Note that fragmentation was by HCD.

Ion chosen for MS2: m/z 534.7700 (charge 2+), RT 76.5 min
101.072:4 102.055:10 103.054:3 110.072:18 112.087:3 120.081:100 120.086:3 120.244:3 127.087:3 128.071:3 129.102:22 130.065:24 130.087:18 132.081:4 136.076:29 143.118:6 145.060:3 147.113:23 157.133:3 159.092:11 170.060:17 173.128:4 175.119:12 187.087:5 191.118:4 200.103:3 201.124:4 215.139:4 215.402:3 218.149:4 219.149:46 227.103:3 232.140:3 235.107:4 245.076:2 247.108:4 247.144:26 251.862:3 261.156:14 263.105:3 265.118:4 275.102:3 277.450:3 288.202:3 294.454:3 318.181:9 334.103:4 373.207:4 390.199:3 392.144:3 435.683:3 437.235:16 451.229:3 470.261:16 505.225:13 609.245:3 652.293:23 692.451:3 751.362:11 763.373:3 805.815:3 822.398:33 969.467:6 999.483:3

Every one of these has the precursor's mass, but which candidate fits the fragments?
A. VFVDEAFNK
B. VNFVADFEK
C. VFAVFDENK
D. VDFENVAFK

Option C.

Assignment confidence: 99%
Peak annotations: y1 at 147.113, y2 at 261.156, y3 at 390.199, y4 at 505.225, y5 at 652.293, y6 at 751.362, y7 at 822.398, y8 at 969.467, b2 at 247.144, b3 at 318.181, y1-H2O at 129.102, y1-NH3 at 130.087, a2 at 219.149, int. FD-CO at 235.107, int. DE at 245.076, int. FD at 263.105, int. FDE at 392.144, imm E at 102.055, imm F at 120.081